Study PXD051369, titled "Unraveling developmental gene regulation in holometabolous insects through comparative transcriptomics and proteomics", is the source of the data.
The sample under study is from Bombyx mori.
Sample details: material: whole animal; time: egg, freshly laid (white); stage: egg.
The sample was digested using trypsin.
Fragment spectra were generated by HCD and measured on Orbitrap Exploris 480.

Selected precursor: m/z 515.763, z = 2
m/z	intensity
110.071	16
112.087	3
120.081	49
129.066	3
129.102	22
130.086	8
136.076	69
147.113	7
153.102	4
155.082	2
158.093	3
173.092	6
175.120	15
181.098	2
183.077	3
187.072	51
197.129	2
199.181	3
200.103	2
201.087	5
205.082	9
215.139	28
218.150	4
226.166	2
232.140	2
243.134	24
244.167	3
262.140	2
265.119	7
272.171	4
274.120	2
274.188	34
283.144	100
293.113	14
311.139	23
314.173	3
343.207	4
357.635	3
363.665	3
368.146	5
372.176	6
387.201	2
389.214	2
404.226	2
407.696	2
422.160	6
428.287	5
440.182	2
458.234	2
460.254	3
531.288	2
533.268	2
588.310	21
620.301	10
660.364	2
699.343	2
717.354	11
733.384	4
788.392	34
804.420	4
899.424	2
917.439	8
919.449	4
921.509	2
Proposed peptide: LEAEGAADVR (0.99)
PTMs: none; Calculated mass: 1029.5091 Da; Explained intensity: 28%; Cleavages seen: 9 of 9; Precursor neutral mass: 1029.511 Da
Fragment matches:
112.087 → imm R-NH3
158.093 → y1-NH3
175.120 → y1
200.103 → GAA internal
215.139 → a2
243.134 → b2
274.188 → y2
314.173 → b3
389.214 → y3
460.254 → y4
531.288 → y5
588.310 → y6
699.343 → y7-H2O
717.354 → y7
788.392 → y8
899.424 → y9-H2O
917.439 → y9
Likely also present: KNTFHDAISETQR (3+), giving y3 404.226, y4 533.268, y5 620.301, y6 733.384, y7 804.420, y8 919.449